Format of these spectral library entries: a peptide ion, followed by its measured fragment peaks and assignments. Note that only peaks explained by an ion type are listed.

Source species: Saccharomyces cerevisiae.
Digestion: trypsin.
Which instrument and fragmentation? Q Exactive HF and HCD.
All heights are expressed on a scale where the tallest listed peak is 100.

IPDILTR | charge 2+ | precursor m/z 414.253
175.119 11 y1
183.150 9 a2
185.092 10 int PD-CO
201.123 2 int DI-CO
211.144 6 b2
213.087 30 int PD
229.117 3 int DI
259.141 4 y2-NH3
276.167 9 y2
326.172 11 b3
348.707 3 y6-H2O++
357.711 100 y6++
389.251 27 y3
502.336 63 y4
617.363 99 y5
697.392 3 y6-NH3
714.415 91 y6
Estimated confidence: almost certain, 99%